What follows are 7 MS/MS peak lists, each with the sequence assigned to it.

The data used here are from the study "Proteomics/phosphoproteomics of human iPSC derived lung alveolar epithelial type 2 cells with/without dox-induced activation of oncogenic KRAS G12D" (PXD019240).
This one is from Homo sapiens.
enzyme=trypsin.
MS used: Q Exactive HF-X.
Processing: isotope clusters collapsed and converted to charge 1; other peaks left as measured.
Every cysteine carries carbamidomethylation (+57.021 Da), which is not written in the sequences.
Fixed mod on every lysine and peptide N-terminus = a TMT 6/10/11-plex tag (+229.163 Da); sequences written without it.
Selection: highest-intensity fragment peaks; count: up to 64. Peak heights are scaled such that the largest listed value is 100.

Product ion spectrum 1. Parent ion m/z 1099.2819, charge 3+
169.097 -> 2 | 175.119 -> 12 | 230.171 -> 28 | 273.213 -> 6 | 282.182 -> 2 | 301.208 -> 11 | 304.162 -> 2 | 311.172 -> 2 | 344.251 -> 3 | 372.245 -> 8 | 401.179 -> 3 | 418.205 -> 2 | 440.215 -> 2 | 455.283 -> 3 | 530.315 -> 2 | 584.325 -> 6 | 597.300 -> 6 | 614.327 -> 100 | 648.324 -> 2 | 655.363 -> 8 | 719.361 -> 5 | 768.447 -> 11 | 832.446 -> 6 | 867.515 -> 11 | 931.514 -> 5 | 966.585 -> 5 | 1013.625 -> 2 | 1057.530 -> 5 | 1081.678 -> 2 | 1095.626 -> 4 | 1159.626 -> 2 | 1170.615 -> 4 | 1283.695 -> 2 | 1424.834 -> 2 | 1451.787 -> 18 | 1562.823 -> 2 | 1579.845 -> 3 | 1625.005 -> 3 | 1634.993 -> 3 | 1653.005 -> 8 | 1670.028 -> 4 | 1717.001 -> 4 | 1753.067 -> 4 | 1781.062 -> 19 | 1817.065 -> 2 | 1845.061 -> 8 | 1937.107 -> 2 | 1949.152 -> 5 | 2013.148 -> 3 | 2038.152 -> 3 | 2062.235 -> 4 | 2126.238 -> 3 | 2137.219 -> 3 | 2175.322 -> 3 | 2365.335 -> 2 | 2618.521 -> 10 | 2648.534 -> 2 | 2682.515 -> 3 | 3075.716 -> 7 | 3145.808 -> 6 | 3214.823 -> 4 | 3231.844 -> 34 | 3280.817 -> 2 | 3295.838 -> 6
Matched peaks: 614.327 y5; 230.171 tag ion; 1781.062 b13-CH4SO; 1451.787 y13; 175.119 y1; 867.515 b7-CH4SO; 768.447 b6-CH4SO; 301.208 b1; 2618.521 b21-CH4SO; 372.245 b2; 655.363 b5-CH4SO; 1653.005 b12-CH4SO; 1845.061 b13; 3295.838 precursor; 584.325 b4-CH4SO; 832.446 b6; 273.213 a1; 597.300 y5-NH3; 1949.152 b15-CH4SO; 931.514 b7; 719.361 b5; 966.585 b8-CH4SO; 1057.530 y9; 1095.626 b9-CH4SO; 2062.235 b16-CH4SO; 1170.615 y10; 1717.001 b12; 401.179 y3-NH3; 2038.152 y16; 344.251 a2; 455.283 b3-CH4SO; 2175.322 b17-CH4SO; 2682.515 b21; 1579.845 y14; 2013.148 b15; 2137.219 y17; 2126.238 b16; 1937.107 y15; 648.324 b4; 1817.065 a13; 282.182 int PAI; 311.172 int PVN; 2365.335 y19; 1283.695 y11; 1159.626 b9; 2648.534 y22; 304.162 y2; 440.215 int PVNE; 418.205 y3; 169.097 int PA; 1562.823 y14-NH3
Possible sequences:
* AAM[+15.9949]EALVVEVTKQPAIISQLDPVNER (almost certain, 99%)
Theoretical neutral mass: 3294.8263 Da
Protein: ATP-dependent RNA helicase A (DHX9, Q08211)
Position in protein: 1105-1130
Residues the ladder does not order: M3-E4, V8-E9, P14-A15, S18-D21, P22-V23

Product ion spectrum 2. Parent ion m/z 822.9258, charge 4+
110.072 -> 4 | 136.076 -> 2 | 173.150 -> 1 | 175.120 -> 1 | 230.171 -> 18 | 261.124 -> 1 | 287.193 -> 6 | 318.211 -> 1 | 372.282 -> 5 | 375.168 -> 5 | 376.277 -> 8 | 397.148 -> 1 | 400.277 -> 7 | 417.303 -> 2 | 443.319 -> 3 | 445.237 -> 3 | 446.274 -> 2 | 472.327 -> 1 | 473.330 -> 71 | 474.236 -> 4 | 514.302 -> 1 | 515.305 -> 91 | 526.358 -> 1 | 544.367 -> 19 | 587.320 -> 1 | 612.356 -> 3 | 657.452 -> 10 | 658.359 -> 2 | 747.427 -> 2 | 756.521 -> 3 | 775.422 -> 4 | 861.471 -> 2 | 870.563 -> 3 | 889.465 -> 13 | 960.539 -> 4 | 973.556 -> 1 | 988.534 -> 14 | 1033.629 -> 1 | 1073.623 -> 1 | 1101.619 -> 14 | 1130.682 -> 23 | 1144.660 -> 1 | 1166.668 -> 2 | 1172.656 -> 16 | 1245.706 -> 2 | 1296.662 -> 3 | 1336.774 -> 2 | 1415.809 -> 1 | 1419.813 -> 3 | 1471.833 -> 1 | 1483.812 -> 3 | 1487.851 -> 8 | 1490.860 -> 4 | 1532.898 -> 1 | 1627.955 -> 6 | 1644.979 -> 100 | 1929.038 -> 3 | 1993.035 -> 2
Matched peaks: 230.171 tag ion; 110.072 imm. H; 1419.813 b9-CH4SO; 1929.038 b14-CH4SO; 1483.812 b9; 1296.662 y11; 446.274 y4; 1336.774 b8; 1993.035 b14; 1166.668 b6; 136.076 imm. Y; 175.120 y1; 1532.898 b10-CH4SO; 1033.629 b5-H2O
Possible sequences:
* SMKFVDGLM[+15.9949]IHSGDPVNYYVDTAVR (highly likely, 90%)
Theoretical neutral mass: 3287.6725 Da
Protein: Small ribosomal subunit protein uS3 (RPS3, P23396)
Position in protein: 149-173
Residues the ladder does not order: S1-D6, G7-L8, I10-D14, P15-D21, T22-V24

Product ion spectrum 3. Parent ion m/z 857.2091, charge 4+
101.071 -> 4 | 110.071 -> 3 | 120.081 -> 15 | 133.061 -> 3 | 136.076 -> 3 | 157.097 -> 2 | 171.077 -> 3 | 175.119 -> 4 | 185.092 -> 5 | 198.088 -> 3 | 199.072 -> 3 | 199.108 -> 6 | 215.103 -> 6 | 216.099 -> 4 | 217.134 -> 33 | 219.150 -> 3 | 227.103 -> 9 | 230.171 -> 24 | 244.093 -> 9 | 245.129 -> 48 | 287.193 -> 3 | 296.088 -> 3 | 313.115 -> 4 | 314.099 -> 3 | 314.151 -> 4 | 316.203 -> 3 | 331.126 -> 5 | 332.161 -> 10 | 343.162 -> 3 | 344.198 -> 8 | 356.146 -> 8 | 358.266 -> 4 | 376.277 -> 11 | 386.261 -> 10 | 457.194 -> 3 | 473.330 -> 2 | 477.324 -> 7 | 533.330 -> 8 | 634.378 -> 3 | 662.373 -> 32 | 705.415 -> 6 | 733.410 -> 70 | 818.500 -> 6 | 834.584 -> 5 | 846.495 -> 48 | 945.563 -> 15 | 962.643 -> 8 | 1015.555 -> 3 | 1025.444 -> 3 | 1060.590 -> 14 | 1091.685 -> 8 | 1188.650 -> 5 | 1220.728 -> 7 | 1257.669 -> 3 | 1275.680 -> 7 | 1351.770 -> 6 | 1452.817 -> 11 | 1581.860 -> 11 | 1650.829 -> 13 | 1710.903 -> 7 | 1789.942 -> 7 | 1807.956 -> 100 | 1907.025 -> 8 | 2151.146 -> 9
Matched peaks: 1807.956 y11; 733.410 b5; 846.495 b6; 245.129 int PF; 217.134 int PF-CO; 662.373 b4; 230.171 tag ion; 945.563 b7; 120.081 imm. F; 1060.590 b8; 1452.817 y8; 376.277 y1; 1581.860 y9; 332.161 int SPF; 386.261 b2; 2151.146 y14; 227.103 int PE; 244.093 int DQ; 1907.025 y12; 344.198 int PFV; 1091.685 y5; 533.330 b3; 962.643 y4; 356.146 int PEE; 1220.728 y6; 1789.942 y11-H2O; 1275.680 b10; 1710.903 y10; 477.324 y2; 1351.770 y7; 199.108 int PE-CO; 215.103 int VD; 705.415 a5; 818.500 a6; 331.126 int DQS; 1188.650 b9; 834.584 y3; 185.092 int SP; 101.071 imm. Q; 358.266 a2; 216.099 int QS; 314.151 int SPF-H2O; 313.115 int DQS-H2O; 198.088 int QS-H2O; 343.162 int VDQ; 634.378 a4; 287.193 b1; 457.194 int PEET; 1257.669 b10-H2O; 157.097 int SP-CO
Possible sequences:
* GVFEAIVDQSPFVPEETMEEQKTK (almost certain, 99%)
Theoretical neutral mass: 3424.8045 Da
Protein: Ribosomal RNA processing protein 1 homolog B (RRP1B, Q14684)
Position in protein: 215-238
Residues the ladder does not order: P11-F12

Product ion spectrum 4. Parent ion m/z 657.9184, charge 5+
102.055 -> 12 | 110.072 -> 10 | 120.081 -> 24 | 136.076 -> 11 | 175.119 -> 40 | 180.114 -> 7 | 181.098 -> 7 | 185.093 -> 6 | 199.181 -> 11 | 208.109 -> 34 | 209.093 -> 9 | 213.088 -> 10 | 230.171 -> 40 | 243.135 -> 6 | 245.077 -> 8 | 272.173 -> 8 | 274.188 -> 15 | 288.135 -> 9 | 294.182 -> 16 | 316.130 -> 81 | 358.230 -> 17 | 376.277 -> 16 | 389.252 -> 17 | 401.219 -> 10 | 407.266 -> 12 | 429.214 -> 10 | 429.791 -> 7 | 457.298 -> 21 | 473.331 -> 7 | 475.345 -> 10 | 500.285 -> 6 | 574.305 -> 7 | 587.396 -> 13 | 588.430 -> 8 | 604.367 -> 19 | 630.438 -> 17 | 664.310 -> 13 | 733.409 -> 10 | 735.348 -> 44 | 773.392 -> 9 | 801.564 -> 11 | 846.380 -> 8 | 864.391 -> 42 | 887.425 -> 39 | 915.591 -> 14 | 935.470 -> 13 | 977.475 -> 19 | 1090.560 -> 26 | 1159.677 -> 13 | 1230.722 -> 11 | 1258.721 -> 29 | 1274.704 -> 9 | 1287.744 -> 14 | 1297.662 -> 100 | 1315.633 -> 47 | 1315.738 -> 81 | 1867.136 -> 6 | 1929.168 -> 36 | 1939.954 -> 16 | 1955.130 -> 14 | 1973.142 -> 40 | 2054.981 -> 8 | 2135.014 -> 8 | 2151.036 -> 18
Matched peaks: 175.119 y1; 230.171 tag ion; 120.081 imm. F; 457.298 b2; 604.367 b3; 2151.036 y16; 358.230 b1; 1159.677 y7; 935.470 b6; 102.055 imm. E; 136.076 imm. Y; 801.564 y4; 733.409 b4; 1274.704 y8
Possible sequences:
* QVFESDEAPDGNSYQDDQDDLKRR (highly likely, 90%)
Theoretical neutral mass: 3284.5587 Da
Protein: Dedicator of cytokinesis protein 7 (DOCK7, Q96N67)
Position in protein: 156-179
Residues the ladder does not order: S5-D6, E7-A8, P9-D16, Q18-D20, L21-R23

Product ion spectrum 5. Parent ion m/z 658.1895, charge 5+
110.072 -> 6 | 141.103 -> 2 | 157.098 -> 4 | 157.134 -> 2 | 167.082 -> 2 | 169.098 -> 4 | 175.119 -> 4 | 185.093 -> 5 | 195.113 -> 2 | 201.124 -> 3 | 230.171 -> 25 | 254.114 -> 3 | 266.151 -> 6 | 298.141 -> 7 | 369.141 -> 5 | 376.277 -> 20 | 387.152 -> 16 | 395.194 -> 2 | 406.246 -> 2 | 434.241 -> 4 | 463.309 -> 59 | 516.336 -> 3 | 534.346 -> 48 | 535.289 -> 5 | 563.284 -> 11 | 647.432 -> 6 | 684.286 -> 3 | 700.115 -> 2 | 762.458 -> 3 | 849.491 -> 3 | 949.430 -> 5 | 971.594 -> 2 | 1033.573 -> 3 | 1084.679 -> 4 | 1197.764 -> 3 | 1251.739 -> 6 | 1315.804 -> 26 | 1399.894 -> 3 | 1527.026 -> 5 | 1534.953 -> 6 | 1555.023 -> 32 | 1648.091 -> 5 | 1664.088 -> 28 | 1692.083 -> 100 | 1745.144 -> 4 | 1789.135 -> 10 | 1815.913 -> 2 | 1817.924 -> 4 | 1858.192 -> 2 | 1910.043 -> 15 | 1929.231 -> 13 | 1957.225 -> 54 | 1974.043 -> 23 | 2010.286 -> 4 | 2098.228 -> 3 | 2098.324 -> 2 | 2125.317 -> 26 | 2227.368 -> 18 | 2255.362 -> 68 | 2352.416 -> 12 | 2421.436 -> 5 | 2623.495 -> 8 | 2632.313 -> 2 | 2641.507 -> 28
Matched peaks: 1692.083 b9; 463.309 y2; 1957.225 b12; 534.346 y3; 1555.023 b8; 1664.088 a9; 2125.317 b14; 230.171 tag ion; 376.277 y1; 387.152 int PSSD; 1929.231 a12; 563.284 int PPAPAE; 1789.135 b10; 2623.495 b19-NH3; 298.141 int PAE; 266.151 int PPA; 647.432 y4; 110.072 imm. H; 2421.436 b17-NH3; 1527.026 a8; 185.093 int PS; 434.241 int PPAPA; 157.098 int PS-CO; 169.098 int PA; 1084.679 b6; 1197.764 b7; 762.458 y5; 516.336 y3-H2O; 1033.573 y8; 849.491 y6; 395.194 int PAEP; 167.082 int PS-H2O; 971.594 b5; 141.103 int PA-CO; 195.113 int PP
Possible sequences:
* EKGPTLLKHPPAPAEPSSDLASK (almost certain, 99%)
Theoretical neutral mass: 3285.9108 Da
Protein: Ribosome-binding protein 1 (RRBP1, Q9P2E9)
Position in protein: 1091-1113
Residues the ladder does not order: E1-T5, P11-A12, P13-A14, P16-S17

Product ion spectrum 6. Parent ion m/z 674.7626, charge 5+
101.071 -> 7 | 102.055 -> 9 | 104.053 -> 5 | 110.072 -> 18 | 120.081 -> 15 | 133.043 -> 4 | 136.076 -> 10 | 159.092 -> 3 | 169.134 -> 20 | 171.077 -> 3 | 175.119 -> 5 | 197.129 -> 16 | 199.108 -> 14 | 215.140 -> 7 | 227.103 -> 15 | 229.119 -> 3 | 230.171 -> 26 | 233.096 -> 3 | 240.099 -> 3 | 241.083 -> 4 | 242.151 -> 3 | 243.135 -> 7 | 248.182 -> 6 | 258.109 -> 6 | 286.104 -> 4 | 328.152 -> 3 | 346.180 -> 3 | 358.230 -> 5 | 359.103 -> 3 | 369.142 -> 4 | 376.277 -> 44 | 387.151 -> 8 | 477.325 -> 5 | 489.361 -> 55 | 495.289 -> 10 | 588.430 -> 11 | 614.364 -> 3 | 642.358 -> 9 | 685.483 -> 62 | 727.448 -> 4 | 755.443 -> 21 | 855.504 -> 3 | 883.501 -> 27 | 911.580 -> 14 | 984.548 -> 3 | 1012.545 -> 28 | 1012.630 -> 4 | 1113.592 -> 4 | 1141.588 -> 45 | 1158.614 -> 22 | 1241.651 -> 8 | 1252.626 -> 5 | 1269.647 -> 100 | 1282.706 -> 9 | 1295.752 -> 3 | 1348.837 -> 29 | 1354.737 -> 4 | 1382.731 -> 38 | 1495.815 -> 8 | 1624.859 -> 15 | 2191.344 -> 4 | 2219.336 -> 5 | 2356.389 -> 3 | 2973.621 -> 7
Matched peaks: 1269.647 b8; 685.483 y4; 489.361 y2; 1141.588 b7; 376.277 y1; 1382.731 b9; 1012.545 b6; 883.501 b5; 230.171 tag ion; 755.443 b4; 169.134 int PV-CO; 110.072 imm. H; 197.129 int PV; 227.103 int PE; 120.081 imm. F; 1624.859 b11; 911.580 y6; 199.108 int TP; 588.430 y3; 495.289 b2; 102.055 imm. E; 642.358 b3; 1495.815 b10; 1241.651 a8; 387.151 int QEE; 101.071 imm. Q; 243.135 int LE; 215.140 int LT; 258.109 int QE; 104.053 imm. M; 1252.626 b8-NH3; 358.230 b1; 1354.737 a9; 133.043 imm. C(cam); 1012.630 y7; 369.142 int QEE-H2O; 727.448 a4; 1113.592 a7; 328.152 int TPE; 240.099 int QE-H2O; 984.548 a6; 346.180 int TML; 229.119 int ID; 614.364 a3; 233.096 int TM; 855.504 a5; 242.151 int IQ
Possible sequences:
* QHFIQEEQILEIDCTMLTPEPVLK (almost certain, 99%)
Theoretical neutral mass: 3368.7766 Da
Protein: Glycine--tRNA ligase (GARS1, P41250)
Position in protein: 167-190
Residues the ladder does not order: I12-L17, P19-E20

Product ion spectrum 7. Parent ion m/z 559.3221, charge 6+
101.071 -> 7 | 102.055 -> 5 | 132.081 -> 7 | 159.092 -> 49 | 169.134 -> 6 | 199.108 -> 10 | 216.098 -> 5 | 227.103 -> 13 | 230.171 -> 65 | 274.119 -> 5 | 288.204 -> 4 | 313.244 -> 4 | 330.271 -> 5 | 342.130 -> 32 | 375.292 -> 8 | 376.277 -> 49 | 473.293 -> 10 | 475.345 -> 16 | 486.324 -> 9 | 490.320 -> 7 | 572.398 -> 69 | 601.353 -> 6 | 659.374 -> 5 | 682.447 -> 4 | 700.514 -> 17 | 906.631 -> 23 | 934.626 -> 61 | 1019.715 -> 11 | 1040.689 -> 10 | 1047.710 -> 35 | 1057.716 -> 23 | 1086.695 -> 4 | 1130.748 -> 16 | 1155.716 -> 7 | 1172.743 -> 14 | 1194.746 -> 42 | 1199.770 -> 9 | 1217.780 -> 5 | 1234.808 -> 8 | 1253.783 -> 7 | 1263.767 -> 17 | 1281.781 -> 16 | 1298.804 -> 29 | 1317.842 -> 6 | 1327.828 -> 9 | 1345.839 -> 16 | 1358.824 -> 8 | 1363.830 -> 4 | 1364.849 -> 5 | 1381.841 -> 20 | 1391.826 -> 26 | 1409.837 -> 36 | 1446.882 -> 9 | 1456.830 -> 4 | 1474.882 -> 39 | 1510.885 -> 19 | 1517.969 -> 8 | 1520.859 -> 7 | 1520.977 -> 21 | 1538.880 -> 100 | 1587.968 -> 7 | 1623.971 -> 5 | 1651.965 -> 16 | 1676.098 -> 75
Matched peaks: 1538.880 b9; 572.398 y3; 230.171 tag ion; 934.626 b4; 159.092 imm. W; 376.277 y1; 1194.746 b6; 1474.882 b9-CH4SO; 1409.837 b8; 1047.710 b5; 342.130 int PED; 1391.826 b8-H2O; 906.631 a4; 1057.716 y5; 1381.841 a8; 1510.885 a9; 1263.767 b7-H2O; 700.514 b2; 1281.781 b7; 1130.748 b6-CH4SO; 475.345 y2; 1345.839 b8-CH4SO; 1651.965 b10; 1172.743 y6; 227.103 int PE; 1019.715 a5; 473.293 int DK; 199.108 int PE-CO; 1040.689 y5-NH3; 486.324 int KQ; 1358.824 y7; 1253.783 a7; 1520.859 b9-H2O; 1155.716 y6-NH3; 101.071 imm. Q; 1587.968 b10-CH4SO; 601.353 int DKQ; 659.374 int WDK; 102.055 imm. E; 216.098 int SQ; 1217.780 b7-CH4SO; 1623.971 a10; 682.447 y4-H2O; 1456.830 y8-NH3
Possible sequences:
* IKPHLM[+15.9949]SQELPEDWDKQPVK (almost certain, 99%)
Theoretical neutral mass: 3349.8880 Da
Protein: Protein disulfide-isomerase (P4HB, P07237)
Position in protein: 351-370
Residues the ladder does not order: I1-K2, P3-H4, P11-D13, K16-Q17